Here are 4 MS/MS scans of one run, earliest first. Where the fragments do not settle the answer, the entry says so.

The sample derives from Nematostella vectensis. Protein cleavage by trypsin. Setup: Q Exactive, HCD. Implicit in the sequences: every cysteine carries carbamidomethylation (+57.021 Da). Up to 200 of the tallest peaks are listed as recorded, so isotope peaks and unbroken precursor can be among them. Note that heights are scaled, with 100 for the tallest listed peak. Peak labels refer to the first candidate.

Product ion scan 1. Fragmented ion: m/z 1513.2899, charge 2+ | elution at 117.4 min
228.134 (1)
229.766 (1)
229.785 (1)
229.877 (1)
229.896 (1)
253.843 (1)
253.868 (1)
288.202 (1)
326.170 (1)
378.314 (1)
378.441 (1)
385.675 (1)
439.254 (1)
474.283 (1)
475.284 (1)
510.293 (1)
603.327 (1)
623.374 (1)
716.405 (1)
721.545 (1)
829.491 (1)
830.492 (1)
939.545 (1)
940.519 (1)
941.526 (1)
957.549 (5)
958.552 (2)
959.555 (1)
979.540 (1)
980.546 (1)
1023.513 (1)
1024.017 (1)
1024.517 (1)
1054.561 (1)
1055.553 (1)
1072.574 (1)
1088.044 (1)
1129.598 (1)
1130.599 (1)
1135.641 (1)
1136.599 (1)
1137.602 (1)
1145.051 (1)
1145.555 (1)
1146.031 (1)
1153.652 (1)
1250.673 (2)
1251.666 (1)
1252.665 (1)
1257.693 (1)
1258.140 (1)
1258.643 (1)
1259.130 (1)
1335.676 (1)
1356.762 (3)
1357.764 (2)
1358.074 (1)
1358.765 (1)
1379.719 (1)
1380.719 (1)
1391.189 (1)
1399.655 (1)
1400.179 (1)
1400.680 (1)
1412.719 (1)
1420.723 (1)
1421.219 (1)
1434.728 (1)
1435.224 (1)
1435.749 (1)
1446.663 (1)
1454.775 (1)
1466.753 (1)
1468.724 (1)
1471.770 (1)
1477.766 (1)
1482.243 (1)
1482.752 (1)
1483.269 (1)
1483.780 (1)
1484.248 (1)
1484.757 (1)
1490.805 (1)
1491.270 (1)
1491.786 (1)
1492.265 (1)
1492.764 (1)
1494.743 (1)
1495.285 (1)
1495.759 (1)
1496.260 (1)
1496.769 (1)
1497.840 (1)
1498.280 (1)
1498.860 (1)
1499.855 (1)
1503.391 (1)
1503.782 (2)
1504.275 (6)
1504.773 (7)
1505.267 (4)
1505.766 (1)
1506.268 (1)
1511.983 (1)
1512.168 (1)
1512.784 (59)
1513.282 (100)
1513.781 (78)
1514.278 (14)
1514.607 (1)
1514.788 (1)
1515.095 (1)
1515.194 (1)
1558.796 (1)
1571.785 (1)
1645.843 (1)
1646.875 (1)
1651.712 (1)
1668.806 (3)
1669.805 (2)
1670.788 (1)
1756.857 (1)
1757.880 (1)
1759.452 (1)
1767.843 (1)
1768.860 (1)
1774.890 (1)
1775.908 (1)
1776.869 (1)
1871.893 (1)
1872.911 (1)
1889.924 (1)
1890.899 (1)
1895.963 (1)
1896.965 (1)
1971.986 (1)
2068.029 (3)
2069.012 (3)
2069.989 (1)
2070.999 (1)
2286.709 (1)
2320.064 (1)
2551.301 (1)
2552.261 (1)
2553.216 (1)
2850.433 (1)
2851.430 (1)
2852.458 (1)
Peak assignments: 228.134 [int LN], 288.202 [y2], 326.170 [int PVE], 439.254 [int LPVE], 474.283 [y3], 475.284 [y3 M+1], 510.293 [b5], 603.327 [y4], 623.374 [b6], 716.405 [y5], 829.491 [y6], 830.492 [y6 M+1], 939.545 [y7-18], 940.519 [y7-17], 941.526 [y7-17 M+1], 957.549 [y7], 958.552 [y7 M+1], 959.555 [y7 M+2], 979.540 [b9], 980.546 [b9 M+1], 1023.513 [y17^2+], 1024.017 [y17^2+ M+1], 1024.517 [y17^2+ M+2], 1054.561 [y8-18], 1055.553 [y8-17], 1072.574 [y8], 1088.044 [y18^2+], 1129.598 [y9], 1130.599 [y9 M+1], 1135.641 [b10], 1145.051 [y19^2+], 1145.555 [y19^2+ M+1], 1250.673 [b11], 1251.666 [b11 M+1], 1252.665 [b11 M+2], 1257.693 [y10], 1258.140 [y21^2+], 1258.643 [y21^2+ M+1], 1356.762 [y11], 1357.764 [y11 M+1], 1358.765 [y11 M+2], 1379.719 [b12], 1380.719 [b12 M+1], 1420.723 [y24^2+], 1421.219 [y24^2+ M+1], 1454.775 [y12-17], 1466.753 [b13], 1471.770 [y12], 1503.782 [parent-18^2+], 1504.275 [parent-17^2+], 1504.773 [parent-17^2+ M+1], 1505.267 [parent-17^2+ M+2], 1505.766 [parent-17^2+ M+3], 1512.784 [parent^2+], 1513.282 [parent^2+ M+1], 1513.781 [parent^2+ M+2], 1514.278 [parent^2+ M+3], 1558.796 [y13], 1645.843 [y14], 1668.806 [b15], 1669.805 [b15 M+1], 1756.857 [y15-18], 1767.843 [b16], 1768.860 [b16 M+1], 1774.890 [y15], 1871.893 [y16-18], 1872.911 [y16-17], 1889.924 [y16], 1895.963 [b17], 1896.965 [b17 M+1], 2068.029 [b19], 2551.301 [b23], 2850.433 [b25], 2851.430 [b25 M+1]
Call: ALPVEILNERDESSDVKGDQLIEWLR selected as M+1 (high)

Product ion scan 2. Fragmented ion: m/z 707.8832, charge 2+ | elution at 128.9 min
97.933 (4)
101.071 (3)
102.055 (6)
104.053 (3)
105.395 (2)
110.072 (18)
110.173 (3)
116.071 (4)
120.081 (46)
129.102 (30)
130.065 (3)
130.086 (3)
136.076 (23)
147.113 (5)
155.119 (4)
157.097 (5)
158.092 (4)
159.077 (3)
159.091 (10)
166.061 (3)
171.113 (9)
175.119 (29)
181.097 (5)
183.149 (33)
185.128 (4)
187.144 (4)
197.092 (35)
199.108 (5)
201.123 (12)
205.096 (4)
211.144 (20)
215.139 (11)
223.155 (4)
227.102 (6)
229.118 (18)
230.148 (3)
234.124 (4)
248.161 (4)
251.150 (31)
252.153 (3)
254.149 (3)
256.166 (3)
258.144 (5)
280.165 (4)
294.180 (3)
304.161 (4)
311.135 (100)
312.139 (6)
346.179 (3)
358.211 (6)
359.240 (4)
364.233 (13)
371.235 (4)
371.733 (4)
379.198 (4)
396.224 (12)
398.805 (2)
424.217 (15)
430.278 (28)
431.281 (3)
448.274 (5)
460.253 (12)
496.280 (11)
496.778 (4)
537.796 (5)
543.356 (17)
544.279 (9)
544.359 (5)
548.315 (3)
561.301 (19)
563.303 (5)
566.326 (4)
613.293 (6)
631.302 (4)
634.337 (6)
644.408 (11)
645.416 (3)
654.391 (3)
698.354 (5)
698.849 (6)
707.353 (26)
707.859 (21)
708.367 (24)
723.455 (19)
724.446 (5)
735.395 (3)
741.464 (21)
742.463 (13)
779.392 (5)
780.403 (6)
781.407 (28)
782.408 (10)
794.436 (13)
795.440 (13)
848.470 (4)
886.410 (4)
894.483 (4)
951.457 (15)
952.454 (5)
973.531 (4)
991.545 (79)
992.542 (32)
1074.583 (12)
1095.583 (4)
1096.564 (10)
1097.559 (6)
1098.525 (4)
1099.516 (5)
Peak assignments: 120.081 [imm F], 129.102 [y1-18], 130.086 [y1-17], 147.113 [y1], 197.092 [b2], 230.148 [y2-18], 248.161 [y2], 311.135 [b3], 312.139 [b3 M+1], 358.211 [int PIF], 396.224 [a4], 424.217 [b4], 448.274 [y4], 496.280 [y9^2+], 496.778 [y9^2+ M+1], 544.279 [int PIFAD], 563.303 [y5], 634.337 [y6], 781.407 [y7], 782.408 [y7 M+1], 894.483 [y8], 973.531 [y9-18], 991.545 [y9], 992.542 [y9 M+1]
Call: VN(-nh3)NIPIFADSITK (medium) or VNN(-nh3)IPIFADSITK (very low)

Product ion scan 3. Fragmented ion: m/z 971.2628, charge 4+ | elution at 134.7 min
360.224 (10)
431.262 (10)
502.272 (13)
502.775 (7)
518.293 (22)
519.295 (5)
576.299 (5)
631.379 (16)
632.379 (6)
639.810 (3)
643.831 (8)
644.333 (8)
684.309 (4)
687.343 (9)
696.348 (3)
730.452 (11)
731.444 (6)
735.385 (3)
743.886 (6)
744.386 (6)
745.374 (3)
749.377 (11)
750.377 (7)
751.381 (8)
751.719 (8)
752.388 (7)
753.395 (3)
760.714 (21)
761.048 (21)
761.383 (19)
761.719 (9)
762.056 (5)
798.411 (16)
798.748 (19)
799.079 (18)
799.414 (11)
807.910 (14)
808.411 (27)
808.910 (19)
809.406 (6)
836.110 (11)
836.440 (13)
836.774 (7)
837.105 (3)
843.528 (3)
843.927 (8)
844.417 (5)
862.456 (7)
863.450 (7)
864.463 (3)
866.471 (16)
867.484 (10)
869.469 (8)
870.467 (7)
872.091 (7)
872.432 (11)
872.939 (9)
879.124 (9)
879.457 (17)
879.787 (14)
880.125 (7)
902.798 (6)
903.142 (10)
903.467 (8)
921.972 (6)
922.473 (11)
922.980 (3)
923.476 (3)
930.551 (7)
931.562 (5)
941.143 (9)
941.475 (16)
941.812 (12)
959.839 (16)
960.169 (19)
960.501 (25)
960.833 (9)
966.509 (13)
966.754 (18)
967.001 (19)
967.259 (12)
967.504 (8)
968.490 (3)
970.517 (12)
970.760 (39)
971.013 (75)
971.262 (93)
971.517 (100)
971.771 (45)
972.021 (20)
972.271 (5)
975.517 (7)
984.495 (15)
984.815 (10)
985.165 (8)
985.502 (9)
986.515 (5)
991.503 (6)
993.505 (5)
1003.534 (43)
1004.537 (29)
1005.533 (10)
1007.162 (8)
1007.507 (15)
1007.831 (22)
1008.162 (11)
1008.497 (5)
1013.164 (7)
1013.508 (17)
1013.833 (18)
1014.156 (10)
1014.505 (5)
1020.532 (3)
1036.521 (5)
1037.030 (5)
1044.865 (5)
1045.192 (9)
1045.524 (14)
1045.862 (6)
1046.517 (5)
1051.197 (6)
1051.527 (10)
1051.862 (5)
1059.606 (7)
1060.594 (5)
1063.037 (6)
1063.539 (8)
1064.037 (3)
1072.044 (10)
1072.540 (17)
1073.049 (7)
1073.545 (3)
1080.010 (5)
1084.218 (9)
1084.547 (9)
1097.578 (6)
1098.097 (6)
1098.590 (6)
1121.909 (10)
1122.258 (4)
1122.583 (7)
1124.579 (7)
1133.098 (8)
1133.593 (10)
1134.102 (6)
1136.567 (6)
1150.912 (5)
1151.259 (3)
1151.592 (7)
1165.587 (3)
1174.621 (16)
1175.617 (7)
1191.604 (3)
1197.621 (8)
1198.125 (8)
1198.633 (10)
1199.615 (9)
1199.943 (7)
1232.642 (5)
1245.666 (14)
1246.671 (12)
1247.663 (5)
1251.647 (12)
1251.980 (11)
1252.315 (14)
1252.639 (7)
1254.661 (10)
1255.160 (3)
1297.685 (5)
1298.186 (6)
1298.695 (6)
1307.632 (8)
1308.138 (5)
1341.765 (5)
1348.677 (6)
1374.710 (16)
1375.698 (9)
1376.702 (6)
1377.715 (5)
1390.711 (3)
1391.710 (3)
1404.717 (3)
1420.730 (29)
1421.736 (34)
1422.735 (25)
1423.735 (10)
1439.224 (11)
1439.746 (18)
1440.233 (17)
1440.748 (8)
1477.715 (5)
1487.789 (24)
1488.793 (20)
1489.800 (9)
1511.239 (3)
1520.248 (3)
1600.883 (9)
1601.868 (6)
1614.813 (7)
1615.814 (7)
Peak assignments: 360.224 [y3], 431.262 [y4], 502.272 [b9^2+], 502.775 [b9^2+ M+1], 518.293 [y5], 519.295 [y5 M+1], 631.379 [y6], 632.379 [y6 M+1], 643.831 [b12^2+], 644.333 [b12^2+ M+1], 687.343 [b13^2+], 730.452 [y7], 735.385 [b7-18], 743.886 [b14^2+], 744.386 [b14^2+ M+1], 760.714 [b22^3+], 761.048 [b22^3+ M+1], 761.383 [b22^3+ M+2], 761.719 [b22^3+ M+3], 798.411 [b23^3+], 798.748 [b23^3+ M+1], 799.079 [b23^3+ M+2], 799.414 [b23^3+ M+3], 808.411 [b15^2+], 808.910 [b15^2+ M+1], 809.406 [b15^2+ M+2], 836.110 [b24^3+], 836.440 [b24^3+ M+1], 836.774 [b24^3+ M+2], 837.105 [b24^3+ M+3], 843.528 [y8], 843.927 [b16^2+], 866.471 [b8], 869.469 [y16^2+], 879.124 [b25^3+], 879.457 [b25^3+ M+1], 879.787 [b25^3+ M+2], 880.125 [b25^3+ M+3], 902.798 [b26^3+], 921.972 [b18^2+], 922.473 [b18^2+ M+1], 922.980 [b18^2+ M+2], 923.476 [b18^2+ M+3], 930.551 [y9], 931.562 [y9 M+1], 941.143 [b27^3+], 941.475 [b27^3+ M+1], 941.812 [b27^3+ M+2], 959.839 [y28^3+], 960.169 [y28^3+ M+1], 960.501 [y28^3+ M+2], 960.833 [y28^3+ M+3], 966.509 [parent-17^4+], 966.754 [parent-17^4+ M+1], 967.001 [parent-17^4+ M+2], 967.259 [parent-17^4+ M+3], 970.760 [parent^4+], 971.013 [parent^4+ M+1], 971.262 [parent^4+ M+2], 971.517 [parent^4+ M+3], 1003.534 [b9], 1004.537 [b9 M+1], 1005.533 [b9 M+2], 1013.164 [b29^3+], 1036.521 [b20^2+], 1037.030 [b20^2+ M+1], 1059.606 [y10], 1063.037 [b21-18^2+], 1063.539 [b21-17^2+], 1064.037 [b21-17^2+ M+1], 1072.044 [b21^2+], 1072.540 [b21^2+ M+1], 1073.049 [b21^2+ M+2], 1073.545 [b21^2+ M+3], 1097.578 [y21^2+], 1124.579 [y22-17^2+], 1133.098 [y22^2+], 1133.593 [y22^2+ M+1], 1134.102 [y22^2+ M+2], 1174.621 [y11], 1175.617 [y11 M+1], 1197.621 [y23^2+], 1198.125 [y23^2+ M+1], 1198.633 [y23^2+ M+2], 1245.666 [y12], 1246.671 [y12 M+1], 1297.685 [y25^2+], 1298.186 [y25^2+ M+1], 1298.695 [y25^2+ M+2], 1374.710 [y13], 1390.711 [y27^2+], 1439.224 [y28^2+], 1487.789 [y14], 1488.793 [y14 M+1], 1489.800 [y14 M+2], 1600.883 [y15]
Call: KGVSSFFLHPGESLEAGVQTAHILEADESLVLSAVNK selected as M+2 (high)

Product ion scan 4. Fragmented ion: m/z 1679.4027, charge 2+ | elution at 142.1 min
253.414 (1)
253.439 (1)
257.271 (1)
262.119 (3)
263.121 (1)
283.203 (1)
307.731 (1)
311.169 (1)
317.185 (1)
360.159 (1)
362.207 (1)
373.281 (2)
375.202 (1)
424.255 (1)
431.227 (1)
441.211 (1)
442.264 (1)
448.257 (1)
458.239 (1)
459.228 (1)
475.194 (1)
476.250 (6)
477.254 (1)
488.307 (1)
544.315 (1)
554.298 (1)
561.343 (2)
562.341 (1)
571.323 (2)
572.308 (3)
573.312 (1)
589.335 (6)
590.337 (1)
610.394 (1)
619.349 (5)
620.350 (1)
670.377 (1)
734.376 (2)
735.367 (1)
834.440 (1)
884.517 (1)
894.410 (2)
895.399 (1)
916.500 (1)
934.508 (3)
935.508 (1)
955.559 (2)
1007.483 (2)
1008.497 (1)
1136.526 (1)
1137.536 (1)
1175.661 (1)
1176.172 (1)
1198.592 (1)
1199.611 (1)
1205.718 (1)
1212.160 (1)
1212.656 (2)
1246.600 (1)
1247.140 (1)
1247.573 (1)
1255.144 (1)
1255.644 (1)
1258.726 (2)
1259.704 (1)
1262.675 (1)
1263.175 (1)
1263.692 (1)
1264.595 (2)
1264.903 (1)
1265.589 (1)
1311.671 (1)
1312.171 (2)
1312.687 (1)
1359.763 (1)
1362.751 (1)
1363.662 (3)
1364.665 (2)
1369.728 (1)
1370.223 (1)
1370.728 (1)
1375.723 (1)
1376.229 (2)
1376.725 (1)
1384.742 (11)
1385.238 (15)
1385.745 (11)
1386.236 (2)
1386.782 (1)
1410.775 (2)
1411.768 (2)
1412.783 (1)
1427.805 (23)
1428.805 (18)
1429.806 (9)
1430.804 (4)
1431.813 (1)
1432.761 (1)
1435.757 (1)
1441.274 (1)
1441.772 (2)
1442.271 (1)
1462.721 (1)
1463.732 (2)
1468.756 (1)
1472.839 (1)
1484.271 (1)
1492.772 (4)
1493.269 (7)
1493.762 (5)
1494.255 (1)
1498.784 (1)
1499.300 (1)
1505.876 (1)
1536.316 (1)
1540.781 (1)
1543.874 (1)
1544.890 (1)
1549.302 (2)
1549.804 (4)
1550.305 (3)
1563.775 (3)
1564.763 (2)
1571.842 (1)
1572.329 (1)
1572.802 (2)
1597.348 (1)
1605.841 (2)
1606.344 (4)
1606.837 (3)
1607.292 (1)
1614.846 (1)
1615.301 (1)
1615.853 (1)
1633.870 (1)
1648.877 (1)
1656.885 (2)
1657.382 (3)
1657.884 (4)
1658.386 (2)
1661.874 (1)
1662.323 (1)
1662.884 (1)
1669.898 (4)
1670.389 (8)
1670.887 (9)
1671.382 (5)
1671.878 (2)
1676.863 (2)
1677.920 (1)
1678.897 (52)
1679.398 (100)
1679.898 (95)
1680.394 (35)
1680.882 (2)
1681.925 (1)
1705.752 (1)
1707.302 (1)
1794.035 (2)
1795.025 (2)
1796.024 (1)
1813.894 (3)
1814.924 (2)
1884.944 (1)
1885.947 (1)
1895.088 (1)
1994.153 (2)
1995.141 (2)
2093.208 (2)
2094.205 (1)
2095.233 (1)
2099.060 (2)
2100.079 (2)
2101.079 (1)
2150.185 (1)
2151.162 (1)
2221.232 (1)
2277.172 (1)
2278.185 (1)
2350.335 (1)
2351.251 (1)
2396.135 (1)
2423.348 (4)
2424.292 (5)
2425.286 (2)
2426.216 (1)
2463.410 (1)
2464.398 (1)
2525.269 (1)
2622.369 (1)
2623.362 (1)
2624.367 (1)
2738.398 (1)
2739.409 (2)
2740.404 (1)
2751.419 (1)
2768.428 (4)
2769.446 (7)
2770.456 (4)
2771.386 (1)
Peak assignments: 262.119 [int FN], 263.121 [int FN M+1], 360.159 [int MDL], 362.207 [b3], 373.281 [y3], 375.202 [int LFN], 448.257 [a4], 458.239 [b4-18], 459.228 [b4-17], 476.250 [b4], 477.254 [b4 M+1], 488.307 [y4], 561.343 [a5], 562.341 [a5 M+1], 571.323 [b5-18], 572.308 [b5-17], 573.312 [b5-17 M+1], 589.335 [b5], 590.337 [b5 M+1], 610.394 [int PKVTLA], 619.349 [y5], 620.350 [y5 M+1], 734.376 [y6], 894.410 [y7], 916.500 [b8-18], 934.508 [b8], 935.508 [b8 M+1], 1007.483 [y8], 1136.526 [y9], 1137.536 [y9 M+1], 1175.661 [b21^2+], 1176.172 [b21^2+ M+1], 1212.160 [y21^2+], 1212.656 [y21^2+ M+1], 1246.600 [y10-18], 1247.573 [y10-17], 1258.726 [b11], 1262.675 [y22^2+], 1263.175 [y22^2+ M+1], 1264.595 [y10], 1265.589 [y10 M+1], 1359.763 [b12], 1363.662 [y11], 1364.665 [y11 M+1], 1369.728 [b24^2+], 1370.223 [b24^2+ M+1], 1370.728 [b24^2+ M+2], 1375.723 [y24-18^2+], 1376.229 [y24-18^2+ M+1], 1376.725 [y24-18^2+ M+2], 1384.742 [y24^2+], 1385.238 [y24^2+ M+1], 1385.745 [y24^2+ M+2], 1386.236 [y24^2+ M+3], 1432.761 [y25-17^2+], 1441.274 [y25^2+], 1441.772 [y25^2+ M+1], 1442.271 [y25^2+ M+2], 1462.721 [y12], 1463.732 [y12 M+1], 1472.839 [b13], 1484.271 [b26-17^2+], 1492.772 [b26^2+], 1493.269 [b26^2+ M+1], 1493.762 [b26^2+ M+2], 1494.255 [b26^2+ M+3], 1540.781 [b27-17^2+], 1543.874 [b14], 1544.890 [b14 M+1], 1549.302 [b27^2+], 1549.804 [b27^2+ M+1], 1550.305 [b27^2+ M+2], 1563.775 [y13], 1571.842 [y27^2+], 1597.348 [b28-17^2+], 1605.841 [b28^2+], 1606.344 [b28^2+ M+1], 1606.837 [b28^2+ M+2], 1669.898 [parent-18^2+], 1670.389 [parent-18^2+ M+1], 1670.887 [parent-18^2+ M+2], 1671.382 [parent-18^2+ M+3], 1676.863 [y14], 1678.897 [parent^2+], 1679.398 [parent^2+ M+1], 1679.898 [parent^2+ M+2], 1680.394 [parent^2+ M+3], 1794.035 [b16], 1795.025 [b16 M+1], 1796.024 [b16 M+2], 1813.894 [y15], 1884.944 [y16], 1885.947 [y16 M+1], 1895.088 [b17], 1994.153 [b18], 1995.141 [b18 M+1], 2093.208 [b19], 2094.205 [b19 M+1], 2099.060 [y18], 2100.079 [y18 M+1], 2101.079 [y18 M+2], 2221.232 [b20], 2350.335 [b21], 2423.348 [y21], 2463.410 [b22], 2464.398 [b22 M+1], 2751.419 [y24-17], 2768.428 [y24], 2769.446 [y24 M+1], 2770.456 [y24 M+2]
Call: TLFNIPFTPKVTLAHLTVVQELCDMDLLK selected as M+1 (high)